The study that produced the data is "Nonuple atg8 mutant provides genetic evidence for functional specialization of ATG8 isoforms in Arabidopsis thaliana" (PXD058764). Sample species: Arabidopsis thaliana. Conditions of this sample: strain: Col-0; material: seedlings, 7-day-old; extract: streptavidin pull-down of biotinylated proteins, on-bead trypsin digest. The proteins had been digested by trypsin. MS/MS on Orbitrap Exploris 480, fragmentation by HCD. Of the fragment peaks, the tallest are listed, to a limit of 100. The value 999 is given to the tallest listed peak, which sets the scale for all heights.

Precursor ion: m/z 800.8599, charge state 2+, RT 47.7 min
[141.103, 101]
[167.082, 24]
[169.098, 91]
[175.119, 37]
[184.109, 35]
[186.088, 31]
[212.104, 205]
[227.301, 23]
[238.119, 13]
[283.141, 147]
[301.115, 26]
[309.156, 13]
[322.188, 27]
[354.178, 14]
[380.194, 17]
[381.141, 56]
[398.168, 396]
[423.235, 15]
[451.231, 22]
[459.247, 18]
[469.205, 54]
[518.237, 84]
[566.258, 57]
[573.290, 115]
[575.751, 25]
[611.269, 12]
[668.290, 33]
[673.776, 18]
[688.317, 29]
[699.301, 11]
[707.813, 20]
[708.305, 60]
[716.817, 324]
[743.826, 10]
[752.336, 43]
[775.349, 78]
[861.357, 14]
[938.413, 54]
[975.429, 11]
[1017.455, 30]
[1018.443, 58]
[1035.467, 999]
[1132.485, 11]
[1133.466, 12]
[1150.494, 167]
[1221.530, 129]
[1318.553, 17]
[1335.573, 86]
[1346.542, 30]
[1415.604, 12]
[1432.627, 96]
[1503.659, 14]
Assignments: y1 +R 175.119; y2 +F 322.188; y3 +H 459.247; y4 +N 573.290; y5 +D 688.317; y6 +S 775.349; y7 +Y 938.413; y8 +P 1035.467; y8^2 518.237; y9 +D 1150.494; y9^2 575.751; y10 +A 1221.530; y10^2 611.269; y11 +N 1335.573; y11^2 668.290; y12 +P 1432.627; y12^2 716.817; y13 +A 1503.659; y13^2 752.336; b2 +PA 169.098; b4 +PN 380.194; b5 +A 451.231; b6 +D 566.258; y8-H2O 1017.455; y8-NH3 1018.443; y9-H2O 1132.485; y9-NH3 1133.466; y11-NH3 1318.553; y12-NH3 1415.604; y12-H2O^2 707.813; y12-NH3^2 708.305; y13-NH3^2 743.826; a2 141.103; a5 423.235; int PN-CO 184.109; int NA 186.088; int PN 212.104; int APN 283.141; int NAD 301.115; int APNA 354.178; int PNAD 398.168
Rank 1: PAPNADPYSDNHFR
Match probability: 0.99
Modifications: none | Molecular formula: C70H97N21O23 | Share of listed intensity explained: 93% | Cleavages seen: 13 of 13 | Organism: Arabidopsis thaliana | Observed mass: 1599.705 Da | Specificity: one end was not made by the enzyme